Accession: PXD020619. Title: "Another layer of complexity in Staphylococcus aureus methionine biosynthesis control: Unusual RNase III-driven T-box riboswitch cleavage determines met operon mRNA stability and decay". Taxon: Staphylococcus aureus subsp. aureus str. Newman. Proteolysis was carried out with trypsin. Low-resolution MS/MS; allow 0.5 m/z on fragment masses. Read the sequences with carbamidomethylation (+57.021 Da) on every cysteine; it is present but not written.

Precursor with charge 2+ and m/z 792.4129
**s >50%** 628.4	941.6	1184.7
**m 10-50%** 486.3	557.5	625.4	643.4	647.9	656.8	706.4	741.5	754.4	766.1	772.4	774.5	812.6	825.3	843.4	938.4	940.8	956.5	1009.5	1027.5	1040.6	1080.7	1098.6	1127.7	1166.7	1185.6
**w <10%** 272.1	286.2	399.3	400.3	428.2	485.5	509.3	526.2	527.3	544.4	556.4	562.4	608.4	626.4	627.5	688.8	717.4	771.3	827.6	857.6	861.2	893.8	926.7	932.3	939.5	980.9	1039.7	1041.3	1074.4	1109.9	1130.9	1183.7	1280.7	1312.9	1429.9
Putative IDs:
  GDVQGSVEALAASLMK[Label:13C(6)15N(2)] [almost certain, 99%]
Mods: a heavy SILAC label on K16
Chemical formula: C60[13C]6H114N16[15N]2O24S
Monoisotopic mass: 1582.8116 Da
Mass error: -0.2 ppm
Explained intensity: 74%
Bonds covered: 14 of 15
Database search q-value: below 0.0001
From protein: Translation initiation factor IF-2 (infB, A6QGG8)
Position in protein: 513-528
Fragment ions:
y9: 941.6
y12: 1184.7
y6: 628.4
y5: 557.5
y10: 1040.6
y8: 812.6
y13²⁺: 656.8
y4: 486.3
b10: 956.5
b11: 1027.5
y11: 1127.7
b12: 1098.6
y7: 741.5
b7-H2O: 625.4
b7: 643.4
b8: 772.4
y14²⁺: 706.4
b8-H2O: 754.4
y12-H2O: 1166.7
b9: 843.4
b12-H2O: 1080.7
b11-H2O: 1009.5
b15: 1429.9
b4: 400.3
y3: 399.3
b6-H2O: 526.2
b14-H2O: 1280.7
b6: 544.4
y2: 286.2
b3: 272.1